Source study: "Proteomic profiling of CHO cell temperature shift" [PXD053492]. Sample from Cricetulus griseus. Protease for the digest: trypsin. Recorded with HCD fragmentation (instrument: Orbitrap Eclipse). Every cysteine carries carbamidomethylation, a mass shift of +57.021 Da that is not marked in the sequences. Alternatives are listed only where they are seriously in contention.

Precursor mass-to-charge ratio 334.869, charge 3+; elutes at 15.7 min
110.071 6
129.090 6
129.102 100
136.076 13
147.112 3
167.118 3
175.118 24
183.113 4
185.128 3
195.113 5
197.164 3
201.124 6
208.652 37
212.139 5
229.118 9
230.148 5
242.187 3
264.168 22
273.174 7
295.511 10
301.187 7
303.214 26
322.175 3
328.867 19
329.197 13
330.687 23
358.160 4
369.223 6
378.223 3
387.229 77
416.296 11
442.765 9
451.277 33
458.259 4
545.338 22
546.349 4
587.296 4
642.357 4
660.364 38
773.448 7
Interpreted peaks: y6 2+ at 387.229; y5 at 660.364; y3 2+ at 208.652; y7 2+ at 451.277; y2 at 303.214; y1 at 175.118; y5 2+ at 330.687; y4-H2O 2+ at 264.168; y4 at 545.338; p-H2O 3+ at 328.867; p-NH3 3+ at 329.197; y3 at 416.296; int LD at 229.118; y7-NH3 2+ at 442.765; y4 2+ at 273.174; y6 at 773.448; y7 3+ at 301.187; int LD-CO at 201.124; b2-H2O at 212.139; b2 at 230.148; b5 at 587.296; int LDE at 358.160; b4 at 458.259; y5-H2O at 642.357; y6-H2O 2+ at 378.223; int KL at 242.187; y5-NH3 2+ at 322.175
Likeliest peptide: TKLDELKR
How sure: highly likely
Mods: none | Bond coverage: 7 of 7 | Precursor neutral mass: 1001.585 Da